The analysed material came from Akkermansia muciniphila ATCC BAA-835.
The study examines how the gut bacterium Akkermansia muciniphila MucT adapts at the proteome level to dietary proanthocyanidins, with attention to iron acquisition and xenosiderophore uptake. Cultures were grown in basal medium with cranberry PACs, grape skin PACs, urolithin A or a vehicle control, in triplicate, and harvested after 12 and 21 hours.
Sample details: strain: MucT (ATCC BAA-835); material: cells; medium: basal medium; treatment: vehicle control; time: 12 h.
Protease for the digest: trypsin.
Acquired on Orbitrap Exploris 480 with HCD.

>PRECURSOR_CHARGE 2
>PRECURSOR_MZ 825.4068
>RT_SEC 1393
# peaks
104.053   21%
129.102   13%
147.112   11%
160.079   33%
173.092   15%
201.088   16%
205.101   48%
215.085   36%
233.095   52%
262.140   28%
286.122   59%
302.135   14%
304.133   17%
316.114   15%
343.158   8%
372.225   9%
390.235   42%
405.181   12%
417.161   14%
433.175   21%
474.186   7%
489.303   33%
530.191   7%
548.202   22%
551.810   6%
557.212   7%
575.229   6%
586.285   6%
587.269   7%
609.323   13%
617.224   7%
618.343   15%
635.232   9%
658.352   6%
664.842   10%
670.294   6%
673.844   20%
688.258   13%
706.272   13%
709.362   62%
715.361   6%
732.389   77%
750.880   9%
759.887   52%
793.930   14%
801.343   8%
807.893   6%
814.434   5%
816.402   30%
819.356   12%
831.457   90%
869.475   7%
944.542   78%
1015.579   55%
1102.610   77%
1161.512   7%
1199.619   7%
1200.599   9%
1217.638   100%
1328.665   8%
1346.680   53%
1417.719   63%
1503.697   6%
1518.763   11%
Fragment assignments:
147.112  y_1 +K
262.140  y_2 +D
390.235  y_3 +K
489.303  y_4 +V
618.343  y_5 +E
732.389  y_6 +N
831.457  y_7 +V
944.542  y_8 +L
1015.579  y_9 +A
1102.610  y_10 +S
551.810  y_10^2+
1217.638  y_11 +D
609.323  y_11^2+
1346.680  y_12 +E
673.844  y_12^2+
1417.719  y_13 +A
709.362  y_13^2+
1518.763  y_14 +T
759.887  y_14^2+
233.095  b_2 +MT
304.133  b_3 +A
433.175  b_4 +E
548.202  b_5 +D
635.232  b_6 +S
706.272  b_7 +A
819.356  b_8 +L
1161.512  b_11 +VNE
1503.697  b_14 +VKD
129.102  y_1-18
372.225  y_3-18
715.361  y_6-17
814.434  y_7-17
1199.619  y_11-18
1328.665  y_12-18
664.842  y_12-18^2+
750.880  y_14-18^2+
215.085  b_2-18
286.122  b_3-18
530.191  b_5-18
617.224  b_6-18
688.258  b_7-18
801.343  b_8-18
205.101  a_2
405.181  a_4
816.402  precursor-18^2+
173.092  internal TA
201.088  internal AE
302.135  internal TAE
316.114  internal AED
417.161  internal TAED
104.053  imm(M)
Top candidate: MTAEDSALVNEVKDK
Est. probability: 0.99
Runners-up: none found
Chemical formula: C68H116N18O27S; Calculated mass: 1648.7978 Da; Share of listed intensity explained: 92%; Source protein: Tetratricopeptide TPR_2 repeat protein (Amuc_0544, B2UP12); Protein positions: 1032-1046; Species: Akkermansia muciniphila; Measured neutral mass: 1648.799 Da